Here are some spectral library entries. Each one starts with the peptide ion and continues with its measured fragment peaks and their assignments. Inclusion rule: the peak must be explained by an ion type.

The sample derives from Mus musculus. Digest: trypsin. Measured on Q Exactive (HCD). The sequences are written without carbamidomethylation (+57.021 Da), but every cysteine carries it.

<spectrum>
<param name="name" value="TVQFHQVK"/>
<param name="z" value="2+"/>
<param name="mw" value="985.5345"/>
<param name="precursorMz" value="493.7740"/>
<mz>72.081 74.060 84.045 84.081 101.071 110.071 120.080 129.102 130.086 147.112 173.128 183.112 201.123 246.181 356.228 357.212 374.238 385.202 413.192 443.250 511.298 512.258 658.366 769.397 786.421</mz>
<intensity>27 14 23 45 29 13 6 50 21 28 100 4 18 4 4 6 6 9 13 3 10 3 8 8 10</intensity>
<annotation>"Imm-V" "a1+" "Imm-Q-NH3" "Imm-K-NH3" "Imm-Q" "Imm-H" "Imm-F" "y1-H2O+" "y1-NH3+" "y1+" "a2+" "b2-H2O+" "b2+" "y2+" "y3-H2O+" "y3-NH3+" "y3+" "y6-NH3++" "internal QFH" "y7++" "y4+" "internal VQFH" "y5+" "y6-NH3+" "y6+"</annotation>
</spectrum>
Match confidence: 99%

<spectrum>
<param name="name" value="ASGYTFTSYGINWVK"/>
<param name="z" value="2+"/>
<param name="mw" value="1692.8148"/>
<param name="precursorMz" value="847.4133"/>
<mz>120.081 129.102 130.086 136.075 141.065 147.112 159.076 159.091 198.087 216.098 246.180 304.129 322.139 432.260 462.197 480.209 546.304 716.407 879.472 966.506 1067.552 1214.624 1315.675</mz>
<intensity>32 28 18 100 14 24 14 20 28 10 14 12 9 18 13 12 33 32 19 27 53 36 36</intensity>
<annotation>"Imm-F" "y1-H2O+" "y1-NH3+" "Imm-Y" "b2-H2O+" "y1+" "b2+" "Imm-W" "b3-H2O+" "b3+" "y2+" "internal GYT-H2O" "internal GYT" "y3+" "b5-H2O+" "b5+" "y4+" "y6+" "y7+" "y8+" "y9+" "y10+" "y11+"</annotation>
</spectrum>
Match confidence: 99%

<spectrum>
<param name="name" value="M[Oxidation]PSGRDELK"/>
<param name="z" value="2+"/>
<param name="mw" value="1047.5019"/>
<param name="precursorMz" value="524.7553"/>
<mz>84.045 84.081 86.097 102.055 129.102 130.086 147.112 181.096 217.100 245.095 260.196 395.163 451.239 492.758 515.754 596.277 642.282 660.276 717.386 725.319 761.322 786.406 789.317 804.418 838.404 883.462 901.472</mz>
<intensity>7 60 52 8 49 36 52 16 4 8 26 3 23 100 5 5 6 5 10 17 3 4 19 26 6 4 25</intensity>
<annotation>"Imm-E-H2O" "Imm-K-NH3" "Imm-L/I" "Imm-E" "y1-H2O+" "y1-NH3+" "y1+" "b2-CH4SO+" "a2+" "b2+" "y2+" "b7++" "y8++" "precursor-CH4SO++" "precursor-H2O++" "b6-CH4SO+" "internal PSGRDE" "b6+" "y6+" "b7-CH4SO+" "a7+" "y7-H2O+" "b7+" "y7+" "b8-CH4SO+" "y8-H2O+" "y8+"</annotation>
</spectrum>
Match confidence: 99%